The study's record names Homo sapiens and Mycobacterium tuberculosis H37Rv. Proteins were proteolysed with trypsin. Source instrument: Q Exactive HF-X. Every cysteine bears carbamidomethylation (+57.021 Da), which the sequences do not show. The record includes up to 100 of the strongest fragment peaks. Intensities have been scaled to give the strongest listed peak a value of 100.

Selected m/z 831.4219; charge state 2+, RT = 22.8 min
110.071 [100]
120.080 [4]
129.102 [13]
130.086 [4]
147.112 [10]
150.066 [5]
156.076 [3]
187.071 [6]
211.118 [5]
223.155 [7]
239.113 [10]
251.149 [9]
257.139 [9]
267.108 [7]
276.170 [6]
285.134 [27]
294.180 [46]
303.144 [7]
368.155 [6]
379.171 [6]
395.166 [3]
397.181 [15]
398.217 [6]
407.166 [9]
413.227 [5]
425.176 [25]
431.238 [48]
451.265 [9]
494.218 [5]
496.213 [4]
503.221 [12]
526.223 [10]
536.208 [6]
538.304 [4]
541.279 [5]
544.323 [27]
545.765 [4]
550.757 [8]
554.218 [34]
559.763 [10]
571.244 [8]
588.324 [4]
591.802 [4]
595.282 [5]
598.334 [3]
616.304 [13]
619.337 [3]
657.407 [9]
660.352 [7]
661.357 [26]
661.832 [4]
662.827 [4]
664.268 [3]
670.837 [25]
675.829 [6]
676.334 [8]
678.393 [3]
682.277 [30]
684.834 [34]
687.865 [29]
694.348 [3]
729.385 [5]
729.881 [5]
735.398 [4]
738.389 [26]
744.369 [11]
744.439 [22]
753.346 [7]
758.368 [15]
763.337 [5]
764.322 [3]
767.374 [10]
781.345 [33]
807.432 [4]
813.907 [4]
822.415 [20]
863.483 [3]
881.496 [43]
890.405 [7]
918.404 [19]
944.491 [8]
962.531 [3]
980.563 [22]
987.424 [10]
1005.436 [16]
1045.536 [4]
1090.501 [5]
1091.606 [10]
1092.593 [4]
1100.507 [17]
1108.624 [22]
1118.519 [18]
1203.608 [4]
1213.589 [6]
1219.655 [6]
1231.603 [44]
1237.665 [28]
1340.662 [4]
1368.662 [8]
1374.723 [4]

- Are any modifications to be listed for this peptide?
  The answer is no.

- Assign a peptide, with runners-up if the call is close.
  GETHEQVHSILHFK
Confidence: 0.99

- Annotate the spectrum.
  147.112 y1+ +K
294.180 y2+ +F
431.238 y3+ +H
544.323 y4+ +L
657.407 y5+ +I
744.439 y6+ +S
881.496 y7+ +H
980.563 y8+ +V
1108.624 y9+ +Q
1237.665 y10+ +E
619.337 y10++
1374.723 y11+ +H
687.865 y11++
738.389 y12++ +T
187.071 b2+ +GE
425.176 b4+ +TH
554.218 b5+ +E
682.277 b6+ +Q
781.345 b7+ +V
918.404 b8+ +H
1005.436 b9+ +S
503.221 b9++
1118.519 b10+ +I
559.763 b10++
1231.603 b11+ +L
616.304 b11++
1368.662 b12+ +H
684.834 b12++
758.368 b13++ +F
129.102 y1-H2O+
130.086 y1-NH3+
276.170 y2-H2O+
413.227 y3-H2O+
863.483 y7-H2O+
1091.606 y9-NH3+
1219.655 y10-H2O+
729.385 y12-H2O++
729.881 y12-NH3++
407.166 b4-H2O+
536.208 b5-H2O+
664.268 b6-H2O+
763.337 b7-H2O+
764.322 b7-NH3+
987.424 b9-H2O+
494.218 b9-H2O++
1100.507 b10-H2O+
550.757 b10-H2O++
1213.589 b11-H2O+
675.829 b12-H2O++
397.181 a4+
526.223 a5+
753.346 a7+
890.405 a8+
1203.608 a11+
1340.662 a12+
822.415 parent-H2O++
211.118 int. TH-CO
223.155 int. LH-CO
239.113 int. TH
251.149 int. LH
257.139 int. HF-CO
267.108 int. HE
285.134 int. HF
368.155 int. ETH
395.166 int. HEQ
398.217 int. LHF
451.265 int. HSIL
496.213 int. THEQ
110.071 imm. H
120.080 imm. F
676.334 b12-H2O++ isotope

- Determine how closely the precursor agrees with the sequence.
  A theoretical m/z of 831.4234 puts the error at -1.7 ppm.